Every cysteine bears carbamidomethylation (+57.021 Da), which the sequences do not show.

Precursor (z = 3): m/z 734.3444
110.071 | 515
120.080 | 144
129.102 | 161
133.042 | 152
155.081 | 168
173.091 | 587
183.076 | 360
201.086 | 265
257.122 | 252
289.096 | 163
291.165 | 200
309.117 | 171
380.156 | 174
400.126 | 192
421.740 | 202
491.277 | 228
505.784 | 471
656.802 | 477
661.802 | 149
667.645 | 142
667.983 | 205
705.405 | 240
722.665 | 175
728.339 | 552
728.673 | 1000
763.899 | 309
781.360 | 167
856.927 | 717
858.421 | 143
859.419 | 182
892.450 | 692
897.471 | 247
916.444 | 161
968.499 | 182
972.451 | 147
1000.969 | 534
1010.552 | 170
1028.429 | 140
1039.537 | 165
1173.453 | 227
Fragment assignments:
y3: 291.165
y5: 491.277
y7: 705.405
y8++: 421.740
y10: 1010.552
y10++: 505.784
y15++: 763.899
y17++: 856.927
y18++: 892.450
y19++: 972.451
y20++: 1000.969
y20+++: 667.645
b2: 201.086
y1-H2O: 129.102
b2-H2O: 183.076
b4-H2O: 400.126
b12-H2O: 1173.453
a2: 173.091
precursor-H2O+++: 728.339
precursor-NH3+++: 728.673
int. AGC: 289.096
imm. H: 110.071
imm. C(cam): 133.042
y20+++ 13C: 667.983
Leading candidate: EAGCAGESSARDPAHTISISGK, 90%
Molecular formula: C88H145N29O35S | Calculated monoisotopic mass: 2200.0179 Da | Protein match: Protein WWC3 (WWC3, Q9ULE0) | Position in protein: 862-883 | Observed mass: 2200.011 Da | Residues whose order the peaks leave open: E1-A2, G6-E7, S8-D12, P13-A14, T16-I17, S18-I19, S20-K22

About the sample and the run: Taxon: Homo sapiens. The sample: extract: whole proteome; method: triplex SILAC (light/medium/heavy), basic reversed-phase fractionation, Q Exactive; silac mix: light lenalidomide 1 uM, medium lenalidomide 10 uM, heavy DMSO; fraction: 15. The digesting enzyme was trypsin. Precursor fragmentation: HCD.